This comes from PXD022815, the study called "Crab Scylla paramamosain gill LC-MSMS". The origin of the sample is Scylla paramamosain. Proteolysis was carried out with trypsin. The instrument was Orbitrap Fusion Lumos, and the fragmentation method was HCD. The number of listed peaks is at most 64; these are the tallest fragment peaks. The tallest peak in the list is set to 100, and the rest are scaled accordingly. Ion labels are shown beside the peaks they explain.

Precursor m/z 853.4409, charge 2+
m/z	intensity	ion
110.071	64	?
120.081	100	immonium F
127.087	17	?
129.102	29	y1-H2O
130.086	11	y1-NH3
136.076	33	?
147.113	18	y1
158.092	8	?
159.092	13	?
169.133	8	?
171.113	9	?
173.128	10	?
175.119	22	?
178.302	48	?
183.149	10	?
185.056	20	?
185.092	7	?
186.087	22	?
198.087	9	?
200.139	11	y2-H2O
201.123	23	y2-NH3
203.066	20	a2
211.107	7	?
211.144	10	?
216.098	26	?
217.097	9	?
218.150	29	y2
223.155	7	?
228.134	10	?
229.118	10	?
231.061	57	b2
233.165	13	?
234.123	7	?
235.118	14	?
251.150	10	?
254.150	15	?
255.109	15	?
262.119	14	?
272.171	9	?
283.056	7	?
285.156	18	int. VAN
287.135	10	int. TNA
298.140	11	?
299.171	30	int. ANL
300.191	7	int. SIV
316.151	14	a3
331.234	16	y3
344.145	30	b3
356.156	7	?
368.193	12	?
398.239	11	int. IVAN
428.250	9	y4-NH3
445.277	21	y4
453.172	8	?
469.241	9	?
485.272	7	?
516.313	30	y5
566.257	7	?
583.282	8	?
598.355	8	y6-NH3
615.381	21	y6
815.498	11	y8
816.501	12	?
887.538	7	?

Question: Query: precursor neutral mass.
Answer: First m/z − 1.00728, then × 2: 1704.867 Da.

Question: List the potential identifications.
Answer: {"DDLFNTNASIVANLAK": 0.99}

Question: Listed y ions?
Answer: y1, y2, y3, y4, y5, y6 and y8.

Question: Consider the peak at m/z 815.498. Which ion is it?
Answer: m/z 815.498 is due to y8, that is, the last 8 residues (SIVANLAK), charge 1+.